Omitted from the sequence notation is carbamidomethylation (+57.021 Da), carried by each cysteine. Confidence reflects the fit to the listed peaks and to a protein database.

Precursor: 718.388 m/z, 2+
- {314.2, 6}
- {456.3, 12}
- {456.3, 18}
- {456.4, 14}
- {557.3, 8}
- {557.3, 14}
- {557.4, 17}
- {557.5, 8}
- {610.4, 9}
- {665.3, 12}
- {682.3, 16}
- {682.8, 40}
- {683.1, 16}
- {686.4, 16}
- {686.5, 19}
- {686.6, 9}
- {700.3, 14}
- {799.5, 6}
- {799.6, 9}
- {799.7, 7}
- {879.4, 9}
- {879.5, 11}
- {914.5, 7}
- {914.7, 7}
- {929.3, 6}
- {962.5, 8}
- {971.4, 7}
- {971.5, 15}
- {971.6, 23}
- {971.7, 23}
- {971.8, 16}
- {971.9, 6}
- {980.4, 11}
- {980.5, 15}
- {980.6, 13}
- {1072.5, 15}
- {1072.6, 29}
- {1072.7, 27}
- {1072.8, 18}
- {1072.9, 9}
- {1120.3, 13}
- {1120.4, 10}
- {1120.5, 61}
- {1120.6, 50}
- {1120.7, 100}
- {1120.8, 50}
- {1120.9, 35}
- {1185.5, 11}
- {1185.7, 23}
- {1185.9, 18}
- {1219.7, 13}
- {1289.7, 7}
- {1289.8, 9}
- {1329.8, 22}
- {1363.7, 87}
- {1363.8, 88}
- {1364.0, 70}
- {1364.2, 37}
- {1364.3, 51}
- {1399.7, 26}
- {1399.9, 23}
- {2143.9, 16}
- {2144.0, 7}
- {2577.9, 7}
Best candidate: SYITGDLETPVLK (0.90)
Modifications: none
Elemental formula: C65H106N14O22
Monoisotopic mass: 1434.7606 Da
Bonds covered: 9 of 12
Protein: ABC transporter domain-containing protein (TS59_0030, A0AAE2EIN9)
Precursor neutral mass: 1434.761 Da
Labelled peaks:
1072.6,y10+
971.6,y9+
1185.7,y11+
686.5,y6+
456.3,y4+
557.4,y5+
980.5,b9+
879.5,b8+
799.6,y7+
1289.8,b12+
962.5,b9-H2O+
914.5,y8+

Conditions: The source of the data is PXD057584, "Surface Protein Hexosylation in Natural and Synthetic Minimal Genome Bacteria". Organisms in this study: Mycoplasmoides genitalium G37 and Mycoplasma mycoides subsp. capri str. GM12. The peptides come from proteins digested with trypsin. The instrument in this experiment was LTQ Orbitrap Velos Pro. Fragments were measured at unit resolution, so match them within 0.5 m/z.